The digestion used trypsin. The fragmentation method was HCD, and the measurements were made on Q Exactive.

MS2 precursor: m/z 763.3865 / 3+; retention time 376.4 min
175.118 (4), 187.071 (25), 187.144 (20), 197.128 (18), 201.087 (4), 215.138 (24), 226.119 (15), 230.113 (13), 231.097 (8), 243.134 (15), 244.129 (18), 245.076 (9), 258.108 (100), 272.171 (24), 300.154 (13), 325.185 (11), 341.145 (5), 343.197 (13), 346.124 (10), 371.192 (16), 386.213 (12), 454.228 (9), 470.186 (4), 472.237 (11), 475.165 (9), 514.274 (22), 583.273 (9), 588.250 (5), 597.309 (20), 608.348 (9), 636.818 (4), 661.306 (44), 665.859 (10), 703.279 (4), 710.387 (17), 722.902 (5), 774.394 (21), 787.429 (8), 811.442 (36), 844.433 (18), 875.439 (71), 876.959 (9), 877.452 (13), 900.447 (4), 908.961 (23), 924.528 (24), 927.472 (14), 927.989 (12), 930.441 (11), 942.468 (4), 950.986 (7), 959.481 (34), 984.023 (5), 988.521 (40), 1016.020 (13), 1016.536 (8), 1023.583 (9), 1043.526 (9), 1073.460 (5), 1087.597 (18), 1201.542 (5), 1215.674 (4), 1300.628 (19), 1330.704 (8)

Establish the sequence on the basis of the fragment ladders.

Precursor at m/z 763.3865 and 3+, hence neutral mass 2287.138 Da.

Stepping through the y ions from the C-terminus, beginning from water plus a proton (19.018):
y1 175.118: +156.100 = R
y2 272.171: +97.053 = P
y3 386.213: +114.042 = N
y4 514.274: +128.061 = Q
y5 661.306: +147.032 = M(+15.99)
y6 774.394: +113.088 = L/I
y7 875.439: +101.045 = T
y8 988.521: +113.082 = L/I
y9 1087.597: +99.076 = V
y10 1215.674: +128.077 = K
y11 1330.704: +115.030 = D
Subtracting the last y ion from MH+: 957.44 = an open gap

Take a proton (1.007) as the start and read the b series from the N-terminus:
b(n) 258.108: +257.101 = tentatively A + W, or C(+57.02) + P, or E + Q, order unknown
b(n) 371.192: +113.084 = L/I
b(n) 472.237: +101.045 = T
b(n) 1073.460: +601.223 = an open gap
b(n) 1201.542: +128.082 = K
b(n) 1300.628: +99.086 = V

Given the precursor mass, the b ion at 472.237 and the y ion at 1330.704 break bonds that are 486.21 apart: an open gap

These steps get as far as (257.101 Da)LT(486.21 Da)DKVLTLM(+15.99)QNPR, leaving the gaps open. I and L are not distinguished.

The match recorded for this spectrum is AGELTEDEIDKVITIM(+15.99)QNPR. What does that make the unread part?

Gap 257.101 -> AGE (257.101)
Gap 486.21 -> EDEI (486.196)
The peptide's calculated mass is 2287.137 Da.

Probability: 0.99
Assignments:
y1 175.118
y2 272.171
y3 386.213
y4 514.274
y5 661.306
y6 774.394
y7 875.439
y8 988.521
y9 1087.597
y10 1215.674
y10++ 608.348
y11 1330.704
y11++ 665.859
y14++ 844.433
y15++ 908.961
y16++ 959.481
y17++ 1016.020
b3 258.108
b4 371.192
b5 472.237
b10 1073.460
b11 1201.542
b12 1300.628
y5-CH4SO 597.309
y7-CH4SO 811.442
y8-CH4SO 924.528
y15-CH4SO++ 876.959
y15-NH3++ 900.447
y17-CH4SO++ 984.023
b5-H2O 454.228
b6-H2O 583.273
a3 230.113
a4 343.197
int(GE) 187.071
int(LT-CO) 187.144
int(LT-H2O) 197.128
int(LT) 215.138
int(TE) 231.097
int(EL) 243.134
int(DK) 244.129
int(ED) 245.076
int(GEL) 300.154
int(TED) 346.124
int(TEDE) 475.165